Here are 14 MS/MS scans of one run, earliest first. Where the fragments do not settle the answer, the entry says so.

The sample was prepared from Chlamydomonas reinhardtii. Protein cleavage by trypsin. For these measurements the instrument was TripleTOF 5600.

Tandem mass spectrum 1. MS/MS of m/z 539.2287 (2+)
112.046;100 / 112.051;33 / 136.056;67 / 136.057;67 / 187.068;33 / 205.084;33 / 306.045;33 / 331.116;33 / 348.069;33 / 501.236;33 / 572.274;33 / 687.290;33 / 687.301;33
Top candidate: VADSGAADADDA
Confidence: 0.90
Close rivals: none
Fragment ions:
112.046;100 "n/a" / 112.051;33 "n/a" / 136.056;67 "n/a" / 136.057;67 "n/a" / 187.068;33 "y2-H2O" / 205.084;33 "y2" / 306.045;33 "n/a" / 331.116;33 "n/a" / 348.069;33 "n/a" / 501.236;33 "b6" / 572.274;33 "b7" / 687.290;33 "b8" / 687.301;33 "n/a"

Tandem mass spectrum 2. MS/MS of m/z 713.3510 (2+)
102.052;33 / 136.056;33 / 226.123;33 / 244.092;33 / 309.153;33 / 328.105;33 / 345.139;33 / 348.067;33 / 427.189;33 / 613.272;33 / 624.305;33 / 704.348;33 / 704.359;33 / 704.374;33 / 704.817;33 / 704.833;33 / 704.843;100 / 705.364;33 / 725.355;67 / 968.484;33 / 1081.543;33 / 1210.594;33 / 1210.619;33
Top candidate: QSELDKTYNEAK
Confidence: 0.90
Close rivals: none
Fragment ions:
102.052;33 "n/a" / 136.056;33 "n/a" / 226.123;33 "n/a" / 244.092;33 "n/a" / 309.153;33 "n/a" / 328.105;33 "n/a" / 345.139;33 "b3" / 348.067;33 "n/a" / 427.189;33 "n/a" / 613.272;33 "n/a" / 624.305;33 "y5" / 704.348;33 "parent-H2O++" / 704.359;33 "n/a" / 704.374;33 "n/a" / 704.817;33 "n/a" / 704.833;33 "parent-NH3++" / 704.843;100 "n/a" / 705.364;33 "n/a" / 725.355;67 "y6" / 968.484;33 "y8" / 1081.543;33 "y9" / 1210.594;33 "y10" / 1210.619;33 "n/a"

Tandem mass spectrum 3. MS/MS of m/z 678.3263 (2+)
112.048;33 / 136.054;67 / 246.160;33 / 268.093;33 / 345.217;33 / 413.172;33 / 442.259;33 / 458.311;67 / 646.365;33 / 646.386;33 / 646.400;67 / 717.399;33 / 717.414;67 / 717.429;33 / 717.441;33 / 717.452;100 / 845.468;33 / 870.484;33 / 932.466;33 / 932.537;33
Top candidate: AGSQS[Phospho]QASTLVAR
Confidence: 0.80
Close rivals: AGS[Phospho]QSQASTLVAR, probability 0.10
Fragment ions under the best match:
112.048;33 "n/a" / 136.054;67 "n/a" / 246.160;33 "y2" / 268.093;33 "n/a" / 345.217;33 "n/a" / 413.172;33 "b5-H3PO4" / 442.259;33 "n/a" / 458.311;67 "y4" / 646.365;33 "n/a" / 646.386;33 "y6" / 646.400;67 "n/a" / 717.399;33 "n/a" / 717.414;67 "n/a" / 717.429;33 "y7" / 717.441;33 "n/a" / 717.452;100 "n/a" / 845.468;33 "y8" / 870.484;33 "n/a" / 932.466;33 "n/a" / 932.537;33 "n/a"

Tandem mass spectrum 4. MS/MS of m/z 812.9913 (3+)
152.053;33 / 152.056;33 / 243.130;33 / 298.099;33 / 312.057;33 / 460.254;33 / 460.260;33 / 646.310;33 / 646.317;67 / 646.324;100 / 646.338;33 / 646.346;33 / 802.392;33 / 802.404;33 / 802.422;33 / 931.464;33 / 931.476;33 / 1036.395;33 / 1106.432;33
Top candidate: LELS[Phospho]S[Phospho]GEEEEGGEEGVGEGQGAK
Confidence: 0.90
Close rivals: none
Fragment ions:
152.053;33 "n/a" / 152.056;33 "n/a" / 243.130;33 "b2" / 298.099;33 "n/a" / 312.057;33 "n/a" / 460.254;33 "y5" / 460.260;33 "n/a" / 646.310;33 "n/a" / 646.317;67 "y7" / 646.324;100 "n/a" / 646.338;33 "n/a" / 646.346;33 "n/a" / 802.392;33 "n/a" / 802.404;33 "y9" / 802.422;33 "n/a" / 931.464;33 "y10" / 931.476;33 "n/a" / 1036.395;33 "b9-H3PO4" / 1106.432;33 "n/a"

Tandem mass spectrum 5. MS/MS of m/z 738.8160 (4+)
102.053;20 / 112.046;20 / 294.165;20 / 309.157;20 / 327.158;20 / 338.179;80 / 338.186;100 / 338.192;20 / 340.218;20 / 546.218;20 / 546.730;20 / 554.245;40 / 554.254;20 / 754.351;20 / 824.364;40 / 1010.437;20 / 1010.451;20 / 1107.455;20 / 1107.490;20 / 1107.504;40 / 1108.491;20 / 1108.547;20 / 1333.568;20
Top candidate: HRPS[Phospho]AGADDSDLEDGELPGEQNEDYR
Confidence: 0.50
Close rivals: HRPSAGADDS[Phospho]DLEDGELPGEQNEDYR, probability 0.40
Fragment ions under the best match:
102.053;20 "n/a" / 112.046;20 "n/a" / 294.165;20 "b2" / 309.157;20 "n/a" / 327.158;20 "n/a" / 338.179;80 "y2" / 338.186;100 "n/a" / 338.192;20 "n/a" / 340.218;20 "n/a" / 546.218;20 "b11-H3PO4++" / 546.730;20 "n/a" / 554.245;40 "y9++" / 554.254;20 "n/a" / 754.351;20 "n/a" / 824.364;40 "y6" / 1010.437;20 "y8" / 1010.451;20 "n/a" / 1107.455;20 "y9" / 1107.490;20 "n/a" / 1107.504;40 "n/a" / 1108.491;20 "n/a" / 1108.547;20 "n/a" / 1333.568;20 "b13-H3PO4"

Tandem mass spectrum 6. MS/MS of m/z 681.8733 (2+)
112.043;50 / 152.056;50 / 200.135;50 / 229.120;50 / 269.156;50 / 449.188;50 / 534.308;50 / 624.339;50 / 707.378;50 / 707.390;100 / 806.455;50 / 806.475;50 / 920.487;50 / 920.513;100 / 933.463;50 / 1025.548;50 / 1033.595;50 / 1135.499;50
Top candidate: DLTLNVGYSKPR
Confidence: 0.90
Close rivals: none
Fragment ions:
112.043;50 "n/a" / 152.056;50 "n/a" / 200.135;50 "n/a" / 229.120;50 "b2" / 269.156;50 "n/a" / 449.188;50 "n/a" / 534.308;50 "n/a" / 624.339;50 "n/a" / 707.378;50 "y6" / 707.390;100 "n/a" / 806.455;50 "y7" / 806.475;50 "n/a" / 920.487;50 "y8" / 920.513;100 "n/a" / 933.463;50 "n/a" / 1025.548;50 "n/a" / 1033.595;50 "y9" / 1135.499;50 "n/a"

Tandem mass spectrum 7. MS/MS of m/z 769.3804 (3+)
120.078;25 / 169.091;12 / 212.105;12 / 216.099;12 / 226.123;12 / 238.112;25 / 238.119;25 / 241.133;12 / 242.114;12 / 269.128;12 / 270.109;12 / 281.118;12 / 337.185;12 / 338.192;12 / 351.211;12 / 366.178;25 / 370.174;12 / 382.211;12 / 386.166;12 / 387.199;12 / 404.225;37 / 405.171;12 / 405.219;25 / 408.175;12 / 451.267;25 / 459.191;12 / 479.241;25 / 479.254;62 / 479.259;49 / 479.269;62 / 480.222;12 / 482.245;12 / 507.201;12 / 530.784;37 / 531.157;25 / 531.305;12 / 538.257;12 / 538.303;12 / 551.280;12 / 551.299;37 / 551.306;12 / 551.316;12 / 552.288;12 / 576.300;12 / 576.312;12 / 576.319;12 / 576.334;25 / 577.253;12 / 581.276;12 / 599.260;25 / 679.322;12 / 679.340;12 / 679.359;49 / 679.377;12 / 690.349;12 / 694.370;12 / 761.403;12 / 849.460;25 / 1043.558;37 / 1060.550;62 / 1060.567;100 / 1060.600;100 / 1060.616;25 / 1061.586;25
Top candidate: AGS[Phospho]PAITGGPASQAPNGLQFQTR
Confidence: 0.50
Close rivals: AGSPAITGGPAS[Phospho]QAPNGLQFQTR, probability 0.30; AGSPAIT[Phospho]GGPASQAPNGLQFQTR, probability 0.05
Fragment ions under the best match:
120.078;25 "n/a" / 169.091;12 "n/a" / 212.105;12 "internal-GGP" / 216.099;12 "internal-TGG" / 226.123;12 "n/a" / 238.112;25 "n/a" / 238.119;25 "n/a" / 241.133;12 "n/a" / 242.114;12 "n/a" / 269.128;12 "n/a" / 270.109;12 "n/a" / 281.118;12 "n/a" / 337.185;12 "n/a" / 338.192;12 "n/a" / 351.211;12 "n/a" / 366.178;25 "b5-H3PO4" / 370.174;12 "n/a" / 382.211;12 "internal-PNGL" / 386.166;12 "n/a" / 387.199;12 "y3-NH3" / 404.225;37 "y3" / 405.171;12 "n/a" / 405.219;25 "n/a" / 408.175;12 "n/a" / 451.267;25 "n/a" / 459.191;12 "n/a" / 479.241;25 "n/a" / 479.254;62 "n/a" / 479.259;49 "b6-H3PO4" / 479.269;62 "n/a" / 480.222;12 "n/a" / 482.245;12 "y8++" / 507.201;12 "n/a" / 530.784;37 "y9++" / 531.157;25 "n/a" / 531.305;12 "n/a" / 538.257;12 "n/a" / 538.303;12 "n/a" / 551.280;12 "n/a" / 551.299;37 "y4" / 551.306;12 "n/a" / 551.316;12 "n/a" / 552.288;12 "n/a" / 576.300;12 "n/a" / 576.312;12 "n/a" / 576.319;12 "n/a" / 576.334;25 "n/a" / 577.253;12 "n/a" / 581.276;12 "n/a" / 599.260;25 "n/a" / 679.322;12 "n/a" / 679.340;12 "n/a" / 679.359;49 "y5" / 679.377;12 "n/a" / 690.349;12 "n/a" / 694.370;12 "n/a" / 761.403;12 "n/a" / 849.460;25 "y7" / 1043.558;37 "n/a" / 1060.550;62 "y9" / 1060.567;100 "n/a" / 1060.600;100 "n/a" / 1060.616;25 "n/a" / 1061.586;25 "n/a"

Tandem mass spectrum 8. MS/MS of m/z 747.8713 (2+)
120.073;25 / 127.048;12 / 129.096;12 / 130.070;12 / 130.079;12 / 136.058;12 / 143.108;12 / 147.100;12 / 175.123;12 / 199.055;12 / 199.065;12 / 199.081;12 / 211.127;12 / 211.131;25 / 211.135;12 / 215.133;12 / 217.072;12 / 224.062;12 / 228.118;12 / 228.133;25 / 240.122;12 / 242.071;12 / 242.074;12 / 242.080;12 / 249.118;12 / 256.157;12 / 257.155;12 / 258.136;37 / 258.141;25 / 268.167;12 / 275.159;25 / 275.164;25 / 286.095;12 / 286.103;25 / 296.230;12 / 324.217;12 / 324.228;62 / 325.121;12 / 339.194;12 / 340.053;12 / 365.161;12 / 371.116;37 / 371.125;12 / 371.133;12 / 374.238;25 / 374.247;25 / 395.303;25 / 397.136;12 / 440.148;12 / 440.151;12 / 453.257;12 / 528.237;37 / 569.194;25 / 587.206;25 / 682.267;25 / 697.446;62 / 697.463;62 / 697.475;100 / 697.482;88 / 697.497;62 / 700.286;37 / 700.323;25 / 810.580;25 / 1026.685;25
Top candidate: GDS[Phospho]ESELPLIVQK
Confidence: 0.65
Close rivals: GDSES[Phospho]ELPLIVQK, probability 0.20
Fragment ions under the best match:
120.073;25 "n/a" / 127.048;12 "n/a" / 129.096;12 "n/a" / 130.070;12 "n/a" / 130.079;12 "n/a" / 136.058;12 "n/a" / 143.108;12 "n/a" / 147.100;12 "n/a" / 175.123;12 "n/a" / 199.055;12 "n/a" / 199.065;12 "n/a" / 199.081;12 "n/a" / 211.127;12 "n/a" / 211.131;25 "n/a" / 211.135;12 "n/a" / 215.133;12 "n/a" / 217.072;12 "n/a" / 224.062;12 "n/a" / 228.118;12 "n/a" / 228.133;25 "n/a" / 240.122;12 "n/a" / 242.071;12 "n/a" / 242.074;12 "n/a" / 242.080;12 "b3-H3PO4" / 249.118;12 "n/a" / 256.157;12 "n/a" / 257.155;12 "n/a" / 258.136;37 "n/a" / 258.141;25 "y2-NH3" / 268.167;12 "n/a" / 275.159;25 "n/a" / 275.164;25 "n/a" / 286.095;12 "n/a" / 286.103;25 "n/a" / 296.230;12 "n/a" / 324.217;12 "n/a" / 324.228;62 "n/a" / 325.121;12 "n/a" / 339.194;12 "n/a" / 340.053;12 "b3" / 365.161;12 "n/a" / 371.116;37 "b4-H3PO4" / 371.125;12 "n/a" / 371.133;12 "n/a" / 374.238;25 "y3" / 374.247;25 "n/a" / 395.303;25 "n/a" / 397.136;12 "n/a" / 440.148;12 "n/a" / 440.151;12 "n/a" / 453.257;12 "n/a" / 528.237;37 "n/a" / 569.194;25 "n/a" / 587.206;25 "b6-H3PO4" / 682.267;25 "n/a" / 697.446;62 "n/a" / 697.463;62 "y6" / 697.475;100 "n/a" / 697.482;88 "n/a" / 697.497;62 "n/a" / 700.286;37 "b7-H3PO4" / 700.323;25 "n/a" / 810.580;25 "n/a" / 1026.685;25 "n/a"

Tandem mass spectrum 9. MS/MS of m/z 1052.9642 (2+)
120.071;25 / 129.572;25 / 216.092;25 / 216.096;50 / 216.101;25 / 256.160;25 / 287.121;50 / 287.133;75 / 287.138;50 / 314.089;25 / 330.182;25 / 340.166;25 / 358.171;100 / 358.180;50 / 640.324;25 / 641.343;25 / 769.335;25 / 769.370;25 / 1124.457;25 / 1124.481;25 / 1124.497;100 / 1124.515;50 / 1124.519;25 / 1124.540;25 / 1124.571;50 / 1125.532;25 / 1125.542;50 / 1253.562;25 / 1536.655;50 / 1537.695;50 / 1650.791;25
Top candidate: SQAAIVS[Phospho]DEPEEEGGFFGR
Confidence: 0.90
Close rivals: none
Fragment ions:
120.071;25 "n/a" / 129.572;25 "n/a" / 216.092;25 "n/a" / 216.096;50 "b2" / 216.101;25 "n/a" / 256.160;25 "n/a" / 287.121;50 "n/a" / 287.133;75 "b3" / 287.138;50 "n/a" / 314.089;25 "n/a" / 330.182;25 "n/a" / 340.166;25 "b4-H2O" / 358.171;100 "b4" / 358.180;50 "n/a" / 640.324;25 "y6" / 641.343;25 "n/a" / 769.335;25 "n/a" / 769.370;25 "y7" / 1124.457;25 "n/a" / 1124.481;25 "n/a" / 1124.497;100 "y10" / 1124.515;50 "n/a" / 1124.519;25 "n/a" / 1124.540;25 "n/a" / 1124.571;50 "n/a" / 1125.532;25 "n/a" / 1125.542;50 "n/a" / 1253.562;25 "y11" / 1536.655;50 "y14-H3PO4" / 1537.695;50 "n/a" / 1650.791;25 "n/a"

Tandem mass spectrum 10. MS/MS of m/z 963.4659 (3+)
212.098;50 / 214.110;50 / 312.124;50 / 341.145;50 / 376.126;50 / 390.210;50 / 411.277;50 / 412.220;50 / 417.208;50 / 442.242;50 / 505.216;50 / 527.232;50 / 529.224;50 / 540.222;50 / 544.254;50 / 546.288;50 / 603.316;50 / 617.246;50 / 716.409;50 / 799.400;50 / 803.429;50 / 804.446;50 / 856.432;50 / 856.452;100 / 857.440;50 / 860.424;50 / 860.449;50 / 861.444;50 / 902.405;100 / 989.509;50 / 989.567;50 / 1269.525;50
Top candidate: LGM[Oxidation]VPGGEVPGMGALDMEAAEGSIVNNTR
Confidence: 0.75
Close rivals: LGMVPGGEVPGMGALDM[Oxidation]EAAEGSIVNNTR, probability 0.10
Fragment ions under the best match:
212.098;50 "n/a" / 214.110;50 "n/a" / 312.124;50 "n/a" / 341.145;50 "internal-PGGE" / 376.126;50 "n/a" / 390.210;50 "y3" / 411.277;50 "n/a" / 412.220;50 "n/a" / 417.208;50 "b4" / 442.242;50 "n/a" / 505.216;50 "n/a" / 527.232;50 "n/a" / 529.224;50 "n/a" / 540.222;50 "n/a" / 544.254;50 "n/a" / 546.288;50 "n/a" / 603.316;50 "y5" / 617.246;50 "n/a" / 716.409;50 "y6" / 799.400;50 "n/a" / 803.429;50 "y7" / 804.446;50 "n/a" / 856.432;50 "b9" / 856.452;100 "n/a" / 857.440;50 "b9 13C" / 860.424;50 "n/a" / 860.449;50 "y8" / 861.444;50 "n/a" / 902.405;100 "n/a" / 989.509;50 "y9" / 989.567;50 "n/a" / 1269.525;50 "n/a"

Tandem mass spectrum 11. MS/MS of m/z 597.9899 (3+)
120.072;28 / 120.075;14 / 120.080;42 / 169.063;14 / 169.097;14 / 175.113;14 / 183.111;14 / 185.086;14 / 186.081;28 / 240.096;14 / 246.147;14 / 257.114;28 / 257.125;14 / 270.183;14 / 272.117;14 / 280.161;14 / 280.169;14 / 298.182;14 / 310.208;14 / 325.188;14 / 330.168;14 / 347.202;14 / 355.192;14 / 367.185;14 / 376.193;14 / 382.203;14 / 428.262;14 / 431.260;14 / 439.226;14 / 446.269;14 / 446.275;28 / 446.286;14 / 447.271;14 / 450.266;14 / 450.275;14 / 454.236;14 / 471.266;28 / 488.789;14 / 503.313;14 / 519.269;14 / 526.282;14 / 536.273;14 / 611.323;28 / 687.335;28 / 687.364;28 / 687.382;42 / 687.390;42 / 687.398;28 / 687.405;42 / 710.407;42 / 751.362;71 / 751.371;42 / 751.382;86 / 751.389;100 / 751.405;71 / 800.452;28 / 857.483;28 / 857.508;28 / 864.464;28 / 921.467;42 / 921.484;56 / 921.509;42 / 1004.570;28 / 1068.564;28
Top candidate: NAAPSIGLFGLGTM[Oxidation]SIAR
Confidence: 0.90
Close rivals: none
Fragment ions:
120.072;28 "n/a" / 120.075;14 "n/a" / 120.080;42 "imm F" / 169.063;14 "b2-NH3" / 169.097;14 "n/a" / 175.113;14 "n/a" / 183.111;14 "n/a" / 185.086;14 "n/a" / 186.081;28 "n/a" / 240.096;14 "b3-NH3" / 246.147;14 "n/a" / 257.114;28 "n/a" / 257.125;14 "b3" / 270.183;14 "n/a" / 272.117;14 "n/a" / 280.161;14 "n/a" / 280.169;14 "n/a" / 298.182;14 "n/a" / 310.208;14 "n/a" / 325.188;14 "n/a" / 330.168;14 "n/a" / 347.202;14 "n/a" / 355.192;14 "n/a" / 367.185;14 "y7-H2O++" / 376.193;14 "y7++" / 382.203;14 "n/a" / 428.262;14 "y4-H2O" / 431.260;14 "n/a" / 439.226;14 "n/a" / 446.269;14 "n/a" / 446.275;28 "y4" / 446.286;14 "n/a" / 447.271;14 "n/a" / 450.266;14 "n/a" / 450.275;14 "n/a" / 454.236;14 "n/a" / 471.266;28 "n/a" / 488.789;14 "n/a" / 503.313;14 "n/a" / 519.269;14 "n/a" / 526.282;14 "n/a" / 536.273;14 "n/a" / 611.323;28 "b7" / 687.335;28 "n/a" / 687.364;28 "n/a" / 687.382;42 "y7-CH4SO" / 687.390;42 "n/a" / 687.398;28 "n/a" / 687.405;42 "n/a" / 710.407;42 "n/a" / 751.362;71 "n/a" / 751.371;42 "n/a" / 751.382;86 "y7" / 751.389;100 "n/a" / 751.405;71 "n/a" / 800.452;28 "n/a" / 857.483;28 "y9-CH4SO" / 857.508;28 "n/a" / 864.464;28 "y8" / 921.467;42 "n/a" / 921.484;56 "y9" / 921.509;42 "n/a" / 1004.570;28 "n/a" / 1068.564;28 "y10"

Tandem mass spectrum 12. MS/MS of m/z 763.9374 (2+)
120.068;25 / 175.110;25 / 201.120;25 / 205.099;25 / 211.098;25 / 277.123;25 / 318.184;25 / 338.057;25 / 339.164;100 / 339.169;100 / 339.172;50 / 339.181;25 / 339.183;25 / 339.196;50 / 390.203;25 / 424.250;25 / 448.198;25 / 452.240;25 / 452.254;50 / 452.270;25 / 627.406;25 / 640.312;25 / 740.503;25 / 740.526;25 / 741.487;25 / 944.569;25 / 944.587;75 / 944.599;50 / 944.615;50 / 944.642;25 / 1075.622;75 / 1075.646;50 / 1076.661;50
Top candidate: [Gln->pyro-Glu]-QVQIMGFLVQRPK
Confidence: 0.90
Close rivals: none
Fragment ions:
120.068;25 "n/a" / 175.110;25 "n/a" / 201.120;25 "n/a" / 205.099;25 "n/a" / 211.098;25 "n/a" / 277.123;25 "n/a" / 318.184;25 "internal-GFL" / 338.057;25 "n/a" / 339.164;100 "b3" / 339.169;100 "n/a" / 339.172;50 "n/a" / 339.181;25 "n/a" / 339.183;25 "n/a" / 339.196;50 "n/a" / 390.203;25 "n/a" / 424.250;25 "n/a" / 448.198;25 "n/a" / 452.240;25 "n/a" / 452.254;50 "b4" / 452.270;25 "n/a" / 627.406;25 "y5" / 640.312;25 "b6" / 740.503;25 "n/a" / 740.526;25 "n/a" / 741.487;25 "n/a" / 944.569;25 "y8" / 944.587;75 "n/a" / 944.599;50 "n/a" / 944.615;50 "n/a" / 944.642;25 "n/a" / 1075.622;75 "y9" / 1075.646;50 "n/a" / 1076.661;50 "n/a"

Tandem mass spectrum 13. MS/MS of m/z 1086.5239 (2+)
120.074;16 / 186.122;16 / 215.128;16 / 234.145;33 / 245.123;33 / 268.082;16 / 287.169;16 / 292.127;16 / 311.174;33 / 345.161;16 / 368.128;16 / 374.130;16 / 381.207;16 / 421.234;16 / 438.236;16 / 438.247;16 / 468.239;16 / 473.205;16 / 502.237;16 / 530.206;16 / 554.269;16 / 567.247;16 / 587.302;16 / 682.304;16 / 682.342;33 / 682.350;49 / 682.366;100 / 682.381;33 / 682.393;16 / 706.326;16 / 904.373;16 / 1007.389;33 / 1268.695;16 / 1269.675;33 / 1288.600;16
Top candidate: VPNPEM[Oxidation]GYPGGIFDPFGFSK
Confidence: 0.90
Close rivals: none
Fragment ions:
120.074;16 "n/a" / 186.122;16 "n/a" / 215.128;16 "n/a" / 234.145;33 "y2" / 245.123;33 "n/a" / 268.082;16 "n/a" / 287.169;16 "n/a" / 292.127;16 "internal-GFS" / 311.174;33 "b3" / 345.161;16 "n/a" / 368.128;16 "internal-M[Oxidation]GY" / 374.130;16 "n/a" / 381.207;16 "y3" / 421.234;16 "n/a" / 438.236;16 "y4" / 438.247;16 "n/a" / 468.239;16 "n/a" / 473.205;16 "n/a" / 502.237;16 "n/a" / 530.206;16 "n/a" / 554.269;16 "n/a" / 567.247;16 "n/a" / 587.302;16 "n/a" / 682.304;16 "n/a" / 682.342;33 "n/a" / 682.350;49 "y6" / 682.366;100 "n/a" / 682.381;33 "n/a" / 682.393;16 "n/a" / 706.326;16 "n/a" / 904.373;16 "b8" / 1007.389;33 "n/a" / 1268.695;16 "n/a" / 1269.675;33 "n/a" / 1288.600;16 "n/a"

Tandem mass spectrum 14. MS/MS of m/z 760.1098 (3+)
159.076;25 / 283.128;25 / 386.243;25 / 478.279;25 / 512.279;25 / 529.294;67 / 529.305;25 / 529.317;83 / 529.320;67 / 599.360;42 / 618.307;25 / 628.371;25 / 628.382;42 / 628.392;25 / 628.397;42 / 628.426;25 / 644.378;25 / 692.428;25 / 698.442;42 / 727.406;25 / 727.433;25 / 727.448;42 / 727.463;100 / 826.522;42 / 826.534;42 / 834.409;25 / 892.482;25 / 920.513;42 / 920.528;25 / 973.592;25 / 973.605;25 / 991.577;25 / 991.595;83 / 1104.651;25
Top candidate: IQVHTLLDALNSFVVVPERK
Confidence: 0.90
Close rivals: none
Fragment ions:
159.076;25 "n/a" / 283.128;25 "n/a" / 386.243;25 "n/a" / 478.279;25 "b4" / 512.279;25 "y4-NH3" / 529.294;67 "n/a" / 529.305;25 "y4" / 529.317;83 "n/a" / 529.320;67 "n/a" / 599.360;42 "n/a" / 618.307;25 "n/a" / 628.371;25 "n/a" / 628.382;42 "y5" / 628.392;25 "n/a" / 628.397;42 "n/a" / 628.426;25 "n/a" / 644.378;25 "y11++" / 692.428;25 "n/a" / 698.442;42 "n/a" / 727.406;25 "n/a" / 727.433;25 "n/a" / 727.448;42 "y6" / 727.463;100 "n/a" / 826.522;42 "y7" / 826.534;42 "n/a" / 834.409;25 "n/a" / 892.482;25 "n/a" / 920.513;42 "b8" / 920.528;25 "n/a" / 973.592;25 "y8" / 973.605;25 "n/a" / 991.577;25 "b9" / 991.595;83 "n/a" / 1104.651;25 "b10"